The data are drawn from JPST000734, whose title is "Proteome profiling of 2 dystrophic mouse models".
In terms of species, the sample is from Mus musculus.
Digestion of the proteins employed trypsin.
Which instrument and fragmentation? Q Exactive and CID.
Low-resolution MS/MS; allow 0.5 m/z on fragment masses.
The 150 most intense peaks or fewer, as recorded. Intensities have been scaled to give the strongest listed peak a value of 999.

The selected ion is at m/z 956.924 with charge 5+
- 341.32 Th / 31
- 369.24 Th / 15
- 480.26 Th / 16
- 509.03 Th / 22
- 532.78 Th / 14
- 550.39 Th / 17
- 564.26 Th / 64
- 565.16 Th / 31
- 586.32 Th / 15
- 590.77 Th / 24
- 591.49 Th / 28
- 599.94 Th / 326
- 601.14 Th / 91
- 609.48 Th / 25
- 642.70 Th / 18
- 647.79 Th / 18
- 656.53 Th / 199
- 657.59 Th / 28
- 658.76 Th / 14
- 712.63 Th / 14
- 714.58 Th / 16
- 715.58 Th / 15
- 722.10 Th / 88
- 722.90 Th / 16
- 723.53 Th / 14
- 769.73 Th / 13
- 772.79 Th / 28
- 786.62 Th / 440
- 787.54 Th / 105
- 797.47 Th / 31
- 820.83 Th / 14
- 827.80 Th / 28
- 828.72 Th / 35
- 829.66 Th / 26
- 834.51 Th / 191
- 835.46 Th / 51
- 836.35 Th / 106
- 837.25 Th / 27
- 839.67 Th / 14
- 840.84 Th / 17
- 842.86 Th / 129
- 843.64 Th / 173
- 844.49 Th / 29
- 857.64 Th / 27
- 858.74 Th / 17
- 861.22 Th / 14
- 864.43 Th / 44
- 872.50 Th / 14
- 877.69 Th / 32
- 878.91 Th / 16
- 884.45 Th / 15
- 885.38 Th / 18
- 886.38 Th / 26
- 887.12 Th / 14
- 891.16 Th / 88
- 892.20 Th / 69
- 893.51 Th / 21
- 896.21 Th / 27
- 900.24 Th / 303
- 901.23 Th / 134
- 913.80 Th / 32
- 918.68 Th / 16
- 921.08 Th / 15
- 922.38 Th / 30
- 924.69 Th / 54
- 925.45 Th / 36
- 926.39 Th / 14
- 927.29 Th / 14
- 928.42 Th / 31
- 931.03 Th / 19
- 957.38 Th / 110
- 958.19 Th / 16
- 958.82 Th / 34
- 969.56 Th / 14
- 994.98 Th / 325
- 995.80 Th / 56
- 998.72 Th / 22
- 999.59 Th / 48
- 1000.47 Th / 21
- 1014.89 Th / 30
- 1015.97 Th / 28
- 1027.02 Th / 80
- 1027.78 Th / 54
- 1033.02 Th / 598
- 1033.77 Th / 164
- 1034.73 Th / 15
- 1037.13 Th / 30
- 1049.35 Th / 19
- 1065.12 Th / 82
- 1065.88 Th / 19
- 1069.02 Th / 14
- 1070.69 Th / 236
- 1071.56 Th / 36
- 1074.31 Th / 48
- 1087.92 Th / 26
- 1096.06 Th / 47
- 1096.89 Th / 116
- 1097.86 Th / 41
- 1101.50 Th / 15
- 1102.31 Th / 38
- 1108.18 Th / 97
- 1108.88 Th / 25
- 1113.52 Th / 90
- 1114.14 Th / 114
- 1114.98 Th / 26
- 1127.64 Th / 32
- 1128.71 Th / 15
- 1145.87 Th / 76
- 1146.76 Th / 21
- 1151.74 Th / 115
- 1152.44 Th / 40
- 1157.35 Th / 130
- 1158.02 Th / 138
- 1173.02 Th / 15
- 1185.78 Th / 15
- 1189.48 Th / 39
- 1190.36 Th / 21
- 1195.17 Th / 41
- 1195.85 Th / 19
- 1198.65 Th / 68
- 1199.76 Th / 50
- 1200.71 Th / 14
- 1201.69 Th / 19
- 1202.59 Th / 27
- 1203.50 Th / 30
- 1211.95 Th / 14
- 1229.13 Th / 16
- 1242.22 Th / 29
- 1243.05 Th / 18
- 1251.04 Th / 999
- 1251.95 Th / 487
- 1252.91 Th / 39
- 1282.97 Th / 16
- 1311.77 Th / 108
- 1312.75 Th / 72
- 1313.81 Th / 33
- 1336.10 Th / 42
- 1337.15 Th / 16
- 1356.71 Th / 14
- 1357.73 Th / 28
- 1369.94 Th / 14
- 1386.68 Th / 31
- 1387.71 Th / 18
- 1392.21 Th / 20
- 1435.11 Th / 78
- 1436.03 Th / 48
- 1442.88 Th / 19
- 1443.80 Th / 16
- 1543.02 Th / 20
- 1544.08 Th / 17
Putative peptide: [TMT6plex]-HLEGMSDQAIMELNLPTGIPIVYELDQNLK[TMT6plex]PTK[TMT6plex]PMR at M+1
Probability correct: 65%
Lower-ranked matches: [TMT6plex]-HLEGMSDQAIMELN[Deamidated]LPTGIPIVYELDQNLK[TMT6plex]PTK[TMT6plex]PMR - 10%; [TMT6plex]-HLEGMSDQAIMELNLPTGIPIVYELDQ[Deamidated]NLK[TMT6plex]PTK[TMT6plex]PMR - 5%
Assignments, taking the likeliest candidate: y17^2+ (1251.04) | y23^3+ (1033.02) | b12^2+ (786.62) | b9^2+ (599.94) | y22^3+ (994.98) | b14^2+ (900.24) | y24^3+ (1070.69) | b10^2+ (656.53) | y26^3+ (1157.35) | b13^2+ (842.86) | b10 (1311.77) | y10^2+ (836.35) | y25^3+ (1113.52) | y19^3+ or b14-H2O^2+ (891.16) | b11^2+ (722.10) | b10 13C (1312.75) | b9 (1198.65) | b9 13C (1199.76) | b7 (999.59) | b8 (1127.64) | b5 (797.47) | b3 (609.48) | b7 13C (1000.47) | b8 13C (1128.71)